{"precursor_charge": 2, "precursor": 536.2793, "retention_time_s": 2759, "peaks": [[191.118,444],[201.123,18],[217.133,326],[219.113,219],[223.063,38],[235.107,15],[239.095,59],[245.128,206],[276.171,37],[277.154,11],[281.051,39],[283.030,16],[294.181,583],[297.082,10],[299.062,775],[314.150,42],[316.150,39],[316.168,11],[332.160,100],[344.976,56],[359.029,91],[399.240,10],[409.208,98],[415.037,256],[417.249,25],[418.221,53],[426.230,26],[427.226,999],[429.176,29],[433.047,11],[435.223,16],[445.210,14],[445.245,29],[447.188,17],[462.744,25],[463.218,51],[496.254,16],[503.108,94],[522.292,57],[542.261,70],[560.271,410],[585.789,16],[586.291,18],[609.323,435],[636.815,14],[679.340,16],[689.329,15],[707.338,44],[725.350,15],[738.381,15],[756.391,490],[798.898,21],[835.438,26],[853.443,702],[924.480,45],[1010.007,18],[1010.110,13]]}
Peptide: FAPFSIDFK
Probability: 99%
Modifications: none
Error: +0.3 ppm
Intensity explained: 75%
Cleavages seen: 7 of 8
Precursor neutral mass: 1070.544 Da
Marked peaks:
427.226	y7^2
853.443	y7
294.181	y2
756.391	y6
191.118	a2
609.323	y5
560.271	internal-PFSID
217.133	internal-PF-28
219.113	b2
245.128	internal-PF
332.160	internal-PFS
409.208	y3
522.292	y4
418.221	y7-18^2
463.218	internal-FSID
924.480	y8
707.338	internal-PFSIDF
314.150	internal-PFS-18
316.150	internal-SID
276.171	y2-18
445.245	internal-PFSI
835.438	y7-18
462.744	y8^2
201.123	internal-SI
738.381	y6-18
235.107	internal-FS
316.168	b3
277.154	y2-17

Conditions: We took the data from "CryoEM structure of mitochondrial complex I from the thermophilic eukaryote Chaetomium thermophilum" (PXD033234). The analysed material came from Thermochaetoides thermophila. Experimental condition: material: purified mitochondrial complex I. Digested with trypsin. Instrument used: Orbitrap Fusion Lumos. Fragmentation used: HCD.